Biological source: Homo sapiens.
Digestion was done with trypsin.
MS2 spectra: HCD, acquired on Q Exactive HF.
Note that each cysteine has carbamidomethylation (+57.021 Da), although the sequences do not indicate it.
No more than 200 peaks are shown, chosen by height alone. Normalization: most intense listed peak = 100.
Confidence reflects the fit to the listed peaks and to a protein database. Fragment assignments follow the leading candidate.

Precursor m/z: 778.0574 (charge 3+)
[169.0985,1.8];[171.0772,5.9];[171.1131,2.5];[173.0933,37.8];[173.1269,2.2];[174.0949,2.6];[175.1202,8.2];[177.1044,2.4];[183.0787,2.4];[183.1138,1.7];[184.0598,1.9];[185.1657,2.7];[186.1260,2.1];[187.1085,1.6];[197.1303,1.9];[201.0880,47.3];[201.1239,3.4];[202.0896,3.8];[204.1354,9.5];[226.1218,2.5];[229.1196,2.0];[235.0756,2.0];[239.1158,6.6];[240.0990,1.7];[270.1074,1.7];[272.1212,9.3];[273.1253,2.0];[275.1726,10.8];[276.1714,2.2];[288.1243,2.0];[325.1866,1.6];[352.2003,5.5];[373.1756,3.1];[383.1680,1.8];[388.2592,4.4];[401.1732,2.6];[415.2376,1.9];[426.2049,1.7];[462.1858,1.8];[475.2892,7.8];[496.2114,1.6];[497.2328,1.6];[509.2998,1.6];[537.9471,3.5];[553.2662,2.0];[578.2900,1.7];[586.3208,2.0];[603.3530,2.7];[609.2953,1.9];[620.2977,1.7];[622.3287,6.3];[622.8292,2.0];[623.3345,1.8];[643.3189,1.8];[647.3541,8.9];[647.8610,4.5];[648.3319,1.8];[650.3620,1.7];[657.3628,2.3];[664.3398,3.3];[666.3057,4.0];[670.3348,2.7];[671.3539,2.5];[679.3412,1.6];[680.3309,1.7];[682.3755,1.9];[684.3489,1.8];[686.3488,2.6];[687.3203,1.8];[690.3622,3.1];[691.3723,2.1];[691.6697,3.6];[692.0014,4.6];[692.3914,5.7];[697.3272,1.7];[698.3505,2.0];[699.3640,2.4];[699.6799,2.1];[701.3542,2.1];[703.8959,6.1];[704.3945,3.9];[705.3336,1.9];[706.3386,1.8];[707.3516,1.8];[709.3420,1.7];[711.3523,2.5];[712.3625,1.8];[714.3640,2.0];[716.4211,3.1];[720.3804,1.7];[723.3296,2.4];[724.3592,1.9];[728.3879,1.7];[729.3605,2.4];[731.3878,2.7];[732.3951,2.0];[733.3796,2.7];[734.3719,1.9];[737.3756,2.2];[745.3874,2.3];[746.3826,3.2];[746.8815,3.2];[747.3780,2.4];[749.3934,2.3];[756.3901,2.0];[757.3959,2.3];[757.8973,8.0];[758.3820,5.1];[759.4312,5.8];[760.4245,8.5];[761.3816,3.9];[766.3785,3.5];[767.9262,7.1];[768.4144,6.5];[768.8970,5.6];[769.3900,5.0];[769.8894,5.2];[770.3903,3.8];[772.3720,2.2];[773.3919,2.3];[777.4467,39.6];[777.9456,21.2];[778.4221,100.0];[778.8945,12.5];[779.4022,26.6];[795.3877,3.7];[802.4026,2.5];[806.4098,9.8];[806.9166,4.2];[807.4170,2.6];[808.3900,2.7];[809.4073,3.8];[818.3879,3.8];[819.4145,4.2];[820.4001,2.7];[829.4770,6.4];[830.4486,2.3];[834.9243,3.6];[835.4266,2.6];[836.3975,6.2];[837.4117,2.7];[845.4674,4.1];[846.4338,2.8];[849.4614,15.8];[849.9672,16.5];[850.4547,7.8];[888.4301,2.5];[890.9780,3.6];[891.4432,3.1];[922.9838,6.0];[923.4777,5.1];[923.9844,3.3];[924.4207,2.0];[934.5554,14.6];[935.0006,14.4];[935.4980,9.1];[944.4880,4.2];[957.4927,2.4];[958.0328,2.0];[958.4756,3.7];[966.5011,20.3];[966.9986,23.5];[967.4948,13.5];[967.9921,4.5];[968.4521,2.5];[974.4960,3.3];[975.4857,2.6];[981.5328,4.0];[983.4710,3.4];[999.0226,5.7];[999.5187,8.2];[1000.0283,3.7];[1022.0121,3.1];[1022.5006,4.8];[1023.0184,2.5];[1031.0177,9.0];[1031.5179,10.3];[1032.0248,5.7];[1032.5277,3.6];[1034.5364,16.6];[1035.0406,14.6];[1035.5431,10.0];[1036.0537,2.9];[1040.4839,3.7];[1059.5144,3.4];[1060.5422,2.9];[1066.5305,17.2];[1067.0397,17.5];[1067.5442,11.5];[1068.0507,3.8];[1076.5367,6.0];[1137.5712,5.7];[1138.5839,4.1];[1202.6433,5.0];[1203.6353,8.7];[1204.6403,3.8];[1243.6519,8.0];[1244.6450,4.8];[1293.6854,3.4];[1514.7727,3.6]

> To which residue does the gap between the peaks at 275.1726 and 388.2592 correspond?
A residue mass of 113.0841, that of leucine or isoleucine (L/I), matches the observed gap of 113.0866.

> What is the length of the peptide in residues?
Residue count: 20.

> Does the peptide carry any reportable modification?
Yes, it has oxidation on M6 and dimethylation on K10.

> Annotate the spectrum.
201.0880: b2, 173.0933: a2, 966.9986: y16++ M+1, 966.5011: y16++, 1067.0397: y18++ M+1, 1066.5305: y18++, 1034.5364: y18-CH4SO++, 849.9672: y14++ M+1, 849.4614: y14++, 1035.0406: y18-CH4SO++ M+1, 967.4948: y16++ M+2, 1067.5442: y18++ M+2, 275.1726: y3, 1031.5179: y17++ M+1, 1035.5431: y18-CH4SO++ M+2, 204.1354: y2, 272.1212: b3, 1031.0177: y17++, 647.3541: y11++, 999.5187: y17-CH4SO++ M+1, 475.2892: y5, 767.9262: y13++, 703.8959: y12++, 922.9838: y15++, 759.4312: y13-NH3++, 999.0226: y17-CH4SO++, 1032.0248: y17++ M+2, 1137.5712: y10, 923.4777: y15++ M+1, 1022.5006: y17-NH3++, 967.9921: y16++ M+3, 647.8610: y11++ M+1, 388.2592: y4, 845.4674: y8, 1138.5839: y10 M+1, 704.3945: y12++ M+1, 202.0896: b2 M+1, 1068.0507: y18++ M+3, 1000.0283: y17-CH4SO++ M+2, 890.9780: y15-CH4SO++, 1032.5277: y17++ M+3, 1293.6854: y11, 201.1239: int SL, 974.4960: y9, 923.9844: y15++ M+2, 373.1756: a4, 716.4211: y7, 1022.0121: y17-H2O++, 1036.0537: y18-CH4SO++ M+3, 603.3530: y6, 174.0949: a2 M+1, 401.1732: b4, 957.4927: y9-NH3, 183.0787: b2-H2O, 772.3720: precursor-NH3+++, 186.1260: y2-H2O, 273.1253: b3 M+1, 586.3208: y6-NH3, 235.0756: int SM(ox), 183.1138: int SL-H2O, 187.1085: y2-NH3

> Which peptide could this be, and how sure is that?
AEAESM(ox)YQIK(me2)YEELQSLAGK
Conf.: 90%
Other contenders: -

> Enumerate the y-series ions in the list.
y2, y3, y4, y5, y6, y7, y8, y9, y10, y11, y12, y13, y14, y15, y16, y17 and y18.

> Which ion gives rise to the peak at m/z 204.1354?
m/z 204.1354 is assigned as y2, that is, the last 2 residues (GK), charge 1+.

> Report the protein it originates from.
Keratin, type II cytoskeletal 8 (KRT8, P05787), residues 276 to 295.

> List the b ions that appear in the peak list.
b2, b3 and b4.